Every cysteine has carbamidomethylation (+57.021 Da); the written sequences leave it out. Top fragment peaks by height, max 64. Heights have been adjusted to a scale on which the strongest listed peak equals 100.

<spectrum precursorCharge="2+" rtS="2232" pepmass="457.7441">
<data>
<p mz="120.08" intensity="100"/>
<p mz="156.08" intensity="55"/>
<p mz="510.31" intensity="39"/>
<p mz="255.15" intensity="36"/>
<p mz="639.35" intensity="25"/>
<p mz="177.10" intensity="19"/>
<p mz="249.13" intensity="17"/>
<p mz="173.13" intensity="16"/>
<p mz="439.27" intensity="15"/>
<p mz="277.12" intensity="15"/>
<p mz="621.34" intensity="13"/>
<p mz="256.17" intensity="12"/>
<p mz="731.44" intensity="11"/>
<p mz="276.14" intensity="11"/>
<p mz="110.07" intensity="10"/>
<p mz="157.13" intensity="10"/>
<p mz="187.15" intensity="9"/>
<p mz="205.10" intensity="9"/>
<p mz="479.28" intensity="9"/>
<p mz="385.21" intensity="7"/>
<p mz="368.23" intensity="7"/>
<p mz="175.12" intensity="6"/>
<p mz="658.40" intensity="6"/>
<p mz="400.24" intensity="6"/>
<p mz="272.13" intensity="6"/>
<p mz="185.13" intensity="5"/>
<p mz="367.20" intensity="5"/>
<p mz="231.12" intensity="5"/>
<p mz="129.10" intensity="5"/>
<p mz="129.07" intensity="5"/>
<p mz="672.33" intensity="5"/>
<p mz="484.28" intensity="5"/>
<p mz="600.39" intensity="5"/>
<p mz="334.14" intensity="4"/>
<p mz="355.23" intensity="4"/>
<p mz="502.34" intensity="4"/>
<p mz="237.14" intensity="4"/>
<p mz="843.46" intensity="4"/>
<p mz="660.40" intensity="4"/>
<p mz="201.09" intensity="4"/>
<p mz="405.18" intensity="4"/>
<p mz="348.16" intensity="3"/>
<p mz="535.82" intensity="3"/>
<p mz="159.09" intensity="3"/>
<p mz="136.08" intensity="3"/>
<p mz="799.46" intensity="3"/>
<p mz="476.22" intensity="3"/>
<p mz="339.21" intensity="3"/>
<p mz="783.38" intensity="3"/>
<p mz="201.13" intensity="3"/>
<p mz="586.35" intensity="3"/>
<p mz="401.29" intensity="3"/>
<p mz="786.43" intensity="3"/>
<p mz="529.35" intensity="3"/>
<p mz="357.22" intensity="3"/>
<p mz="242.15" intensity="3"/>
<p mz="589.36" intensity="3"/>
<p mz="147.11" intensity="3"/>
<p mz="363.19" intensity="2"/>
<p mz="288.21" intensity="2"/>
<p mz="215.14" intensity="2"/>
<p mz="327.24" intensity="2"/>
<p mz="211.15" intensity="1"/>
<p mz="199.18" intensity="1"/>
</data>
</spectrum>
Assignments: 156.08 is y1 +H | 255.15 is y2 +V | 368.23 is y3 +I | 439.27 is y4 +A | 510.31 is y5 +A | 639.35 is y6 +E | 786.43 is y7 +F | 129.07 is b2 +AG | 276.14 is b3 +F | 405.18 is b4 +E | 476.22 is b5 +A | 237.14 is y2-H2O | 621.34 is y6-H2O | 157.13 is AI-CO internal | 177.10 is GF-CO internal | 185.13 is AI internal | 201.09 is EA internal | 205.10 is GF internal | 249.13 is FE-CO internal | 256.17 is AAI internal | 272.13 is EAA internal | 277.12 is FE internal | 334.14 is GFE internal | 348.16 is FEA internal | 355.23 is AAIV internal | 385.21 is EAAI internal | 110.07 is H immonium | 120.08 is F immonium
First choice: AGFEAAIVH
Match probability: 99%
Elemental formula: C42H63N11O12; Error: +8.6 ppm; Cleavages seen: 7 of 8; Protein match: E3 ubiquitin-protein ligase ZNRF4 (ZNRF4, Q8WWF5); Residues: 178-186; Protein's organism: Homo sapiens; Precursor neutral mass: 913.474 Da; Residues whose order the peaks leave open: A1-G2

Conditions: The sample is from Homo sapiens. The method of fragmentation was HCD.